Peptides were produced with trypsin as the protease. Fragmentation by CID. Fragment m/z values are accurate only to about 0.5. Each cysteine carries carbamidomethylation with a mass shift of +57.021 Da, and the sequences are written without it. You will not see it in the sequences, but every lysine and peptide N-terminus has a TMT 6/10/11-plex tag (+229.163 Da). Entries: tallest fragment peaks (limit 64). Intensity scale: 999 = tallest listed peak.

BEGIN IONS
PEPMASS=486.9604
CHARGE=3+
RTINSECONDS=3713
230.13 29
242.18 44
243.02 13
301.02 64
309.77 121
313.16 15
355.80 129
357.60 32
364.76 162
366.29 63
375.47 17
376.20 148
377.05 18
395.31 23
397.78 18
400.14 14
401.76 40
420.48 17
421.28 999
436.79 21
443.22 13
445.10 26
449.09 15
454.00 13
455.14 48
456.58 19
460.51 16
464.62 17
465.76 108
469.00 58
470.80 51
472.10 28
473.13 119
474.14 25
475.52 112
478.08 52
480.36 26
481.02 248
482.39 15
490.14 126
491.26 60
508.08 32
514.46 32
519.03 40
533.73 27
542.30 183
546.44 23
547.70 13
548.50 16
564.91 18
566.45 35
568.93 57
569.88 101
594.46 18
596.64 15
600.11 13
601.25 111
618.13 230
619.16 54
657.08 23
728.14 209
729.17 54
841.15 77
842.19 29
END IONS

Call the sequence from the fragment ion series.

The precursor at m/z 486.9604, charge 3+, has a neutral mass of 1457.859 Da.

In the y series, reading runs from the C-terminus and begins at water plus a proton (19.018):
y1 376.20: +357.18 = K(+229.16)
y2 490.14: +113.94 = N
y3 618.13: +127.99 = Q
What is left from the last y ion to MH+: 840.74 = unidentified residues

b series, read from the N-terminus, starting from a proton (1.007):
b(n) 569.88: +568.87 = unidentified residues
b(n) 657.08: +87.20 = S
b(n) 728.14: +71.06 = A
b(n) 841.15: +113.01 = L/I
Mass difference, last b ion to MH+ minus H2O: 599.71 = unidentified residues

These steps get as far as (568.87 Da)SALQNK, leaving the gaps open. Any L could be I.

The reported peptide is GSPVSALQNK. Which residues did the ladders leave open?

The gap of 568.87 is (tmt)-GSPV, calculated 569.338.
Peptide mass: 1457.861 Da (calculated).

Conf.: confident, 99%
Fragment ions:
309.77  y3^2+
364.76  b6^2+
376.20  y1
377.05  y1 isotope
401.76  y5^2+
421.28  b7^2+
445.10  y6^2+
472.10  y2-18
473.13  y2-17
474.14  y2-17 isotope
481.02  p-18^3+
490.14  y2
542.30  b9^2+
569.88  b4
601.25  y3-17
618.13  y3
619.16  y3 isotope
657.08  b5
728.14  b6
729.17  b6 isotope
841.15  b7
842.19  b7 isotope